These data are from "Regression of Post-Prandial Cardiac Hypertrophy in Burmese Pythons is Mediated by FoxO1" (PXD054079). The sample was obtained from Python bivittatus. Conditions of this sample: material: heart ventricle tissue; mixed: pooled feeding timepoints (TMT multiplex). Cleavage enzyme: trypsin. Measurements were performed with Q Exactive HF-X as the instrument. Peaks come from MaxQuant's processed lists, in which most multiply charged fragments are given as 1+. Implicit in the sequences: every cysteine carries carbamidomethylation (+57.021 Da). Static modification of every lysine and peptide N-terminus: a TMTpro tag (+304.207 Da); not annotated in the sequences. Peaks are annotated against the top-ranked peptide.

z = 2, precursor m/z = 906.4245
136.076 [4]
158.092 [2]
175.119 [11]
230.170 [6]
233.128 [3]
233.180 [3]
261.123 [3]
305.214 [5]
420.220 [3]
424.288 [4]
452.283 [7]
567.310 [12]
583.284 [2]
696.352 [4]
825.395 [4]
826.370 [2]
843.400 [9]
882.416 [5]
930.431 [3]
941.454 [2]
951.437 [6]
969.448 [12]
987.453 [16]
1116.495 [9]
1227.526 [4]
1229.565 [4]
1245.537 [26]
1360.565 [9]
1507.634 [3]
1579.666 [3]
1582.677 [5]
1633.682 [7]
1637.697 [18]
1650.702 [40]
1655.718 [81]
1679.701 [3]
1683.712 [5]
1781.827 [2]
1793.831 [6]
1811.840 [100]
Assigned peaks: {"y1": 175.119, "y4": 420.220, "y5": 583.284, "y7": 843.400, "y8": 930.431, "y9": 987.453, "y10": 1116.495, "y11": 1245.537, "y12": 1360.565, "b1": 452.283, "b2": 567.310, "b3": 696.352, "b4": 825.395, "b5": 882.416, "b6": 969.448, "b8": 1229.565, "y1-NH3": 158.092, "y7-NH3": 826.370, "y11-H2O": 1227.526, "b6-H2O": 951.437, "a1": 424.288, "a6": 941.454, "p": 1811.840, "imm. Y": 136.076, "whole tag": 305.214}
Shortlist:
1. FDEEGSPYYSSAR - very high, 99%
Modifications: only the fixed ones | Chemical formula: C74[13C]7H115N17[15N]2O28 | Precursor error: +0.6 ppm | Intensity explained: 59% | Backbone bonds with an ion: 9 of 12 | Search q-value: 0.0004 | Protein match: Methylcrotonoyl-CoA carboxylase beta chain, mitochondrial (MCCC2, A0A9F5IXV2) | Location: 465-477 | Observed mass: 1810.834 Da